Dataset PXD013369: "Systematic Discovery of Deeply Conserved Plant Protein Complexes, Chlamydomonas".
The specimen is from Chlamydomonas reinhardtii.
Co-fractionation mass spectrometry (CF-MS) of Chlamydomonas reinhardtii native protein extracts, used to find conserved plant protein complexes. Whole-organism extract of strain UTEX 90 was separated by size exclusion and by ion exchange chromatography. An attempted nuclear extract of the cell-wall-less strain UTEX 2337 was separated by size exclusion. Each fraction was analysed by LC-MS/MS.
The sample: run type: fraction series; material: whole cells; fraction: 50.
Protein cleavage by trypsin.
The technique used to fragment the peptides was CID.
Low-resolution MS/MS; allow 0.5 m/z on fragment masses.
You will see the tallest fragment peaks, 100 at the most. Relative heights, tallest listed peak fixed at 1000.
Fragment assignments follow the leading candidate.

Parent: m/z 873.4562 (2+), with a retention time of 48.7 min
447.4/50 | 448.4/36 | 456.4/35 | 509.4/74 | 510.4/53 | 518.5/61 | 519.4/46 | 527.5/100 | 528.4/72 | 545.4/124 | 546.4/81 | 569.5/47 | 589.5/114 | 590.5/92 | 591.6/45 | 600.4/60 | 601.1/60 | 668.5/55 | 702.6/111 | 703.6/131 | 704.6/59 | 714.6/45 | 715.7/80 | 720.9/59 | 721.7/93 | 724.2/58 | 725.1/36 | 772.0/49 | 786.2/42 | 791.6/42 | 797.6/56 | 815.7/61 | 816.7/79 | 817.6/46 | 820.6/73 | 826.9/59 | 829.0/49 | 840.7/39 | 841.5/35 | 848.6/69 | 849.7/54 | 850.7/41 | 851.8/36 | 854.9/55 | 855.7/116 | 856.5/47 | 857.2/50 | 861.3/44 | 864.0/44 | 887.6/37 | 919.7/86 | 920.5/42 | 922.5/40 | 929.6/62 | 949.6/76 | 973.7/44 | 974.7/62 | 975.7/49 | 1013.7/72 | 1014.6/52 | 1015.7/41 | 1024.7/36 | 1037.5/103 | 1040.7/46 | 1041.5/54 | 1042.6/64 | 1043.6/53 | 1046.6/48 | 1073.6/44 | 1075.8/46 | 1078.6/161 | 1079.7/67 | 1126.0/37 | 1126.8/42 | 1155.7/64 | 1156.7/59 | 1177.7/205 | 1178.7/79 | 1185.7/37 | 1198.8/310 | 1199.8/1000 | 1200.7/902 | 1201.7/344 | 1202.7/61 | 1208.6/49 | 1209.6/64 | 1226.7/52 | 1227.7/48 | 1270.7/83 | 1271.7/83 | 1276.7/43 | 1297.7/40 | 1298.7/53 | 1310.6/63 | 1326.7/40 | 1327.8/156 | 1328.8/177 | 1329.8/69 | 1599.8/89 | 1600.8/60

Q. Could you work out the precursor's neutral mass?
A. Mass (neutral) 1744.898 Da, computed as (m/z − 1.00728) × 2.

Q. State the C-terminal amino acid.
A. Lysine, i.e. K.

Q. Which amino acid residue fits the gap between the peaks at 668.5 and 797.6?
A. Here the gap is 129.1, a match for glutamate (E) with its residue mass of 129.0.

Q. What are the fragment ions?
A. y10 1177.7, y9 1078.6, y5 545.4, y10^2 589.5, y5-18 527.5, b14 1599.8, y10 M+1 1178.7, y8 949.6, y7 820.6, y9 M+1 1079.7, b14 M+1 1600.8, b7 797.6, b6 668.5, b5 569.5, b9 1073.6, y11 1276.7

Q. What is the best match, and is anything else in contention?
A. LLDQVVEEM(+15.99)QGDLIK
Confidence: confident, 99%